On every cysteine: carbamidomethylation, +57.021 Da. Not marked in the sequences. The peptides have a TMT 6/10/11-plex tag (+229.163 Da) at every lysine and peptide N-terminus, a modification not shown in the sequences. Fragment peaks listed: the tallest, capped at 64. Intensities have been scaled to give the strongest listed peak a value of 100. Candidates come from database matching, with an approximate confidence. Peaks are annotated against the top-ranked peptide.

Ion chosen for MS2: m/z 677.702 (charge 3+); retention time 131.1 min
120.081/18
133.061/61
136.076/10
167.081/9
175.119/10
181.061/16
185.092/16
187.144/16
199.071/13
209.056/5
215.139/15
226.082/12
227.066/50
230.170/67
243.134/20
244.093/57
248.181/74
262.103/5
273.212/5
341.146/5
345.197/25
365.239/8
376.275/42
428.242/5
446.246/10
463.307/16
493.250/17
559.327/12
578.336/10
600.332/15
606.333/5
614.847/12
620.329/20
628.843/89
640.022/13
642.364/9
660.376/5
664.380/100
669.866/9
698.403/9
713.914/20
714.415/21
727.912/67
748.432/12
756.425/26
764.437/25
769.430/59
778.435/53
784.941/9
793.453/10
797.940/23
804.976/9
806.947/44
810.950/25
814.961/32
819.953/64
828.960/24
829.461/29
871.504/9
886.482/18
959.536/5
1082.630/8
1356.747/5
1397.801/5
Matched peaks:
133.061: y1
262.103: y2
345.197: b1
446.246: b2
559.327: b3
660.376: b4
600.332: b9 2+
628.843: b10 2+
727.912: b12 2+
778.435: b13 2+
828.960: b14 2+
244.093: y2-H2O
642.364: b4-H2O
886.482: b6-NH3
620.329: b10-NH3 2+
669.866: b11-NH3 2+
769.430: b13-H2O 2+
819.953: b14-H2O 2+
187.144: int TL-CO
215.139: int TL
243.134: int LE
230.170: intact tag
829.461: b14 2+ isotope
Call: DTLTSRPAQGVVTTLEN
Posterior probability: 99%
Explained intensity: 49% | Backbone bonds with an ion: 11 of 16 | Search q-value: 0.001 | From protein: Fibronectin (FN1, P02751) | Protein positions: 1888-1904 | Taxon: Homo sapiens | Neutral mass: 2030.084 Da

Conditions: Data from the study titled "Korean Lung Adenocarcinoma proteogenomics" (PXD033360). The sample is from Homo sapiens. Sample conditions: material: lung tissue; clinical group: never-smoker lung adenocarcinoma without EGFR or ALK alteration; extract: tryptic peptides, high-pH reversed-phase fraction, global proteome; fraction: 4. Digestion was done with trypsin. MS2 spectra: HCD, acquired on Q Exactive.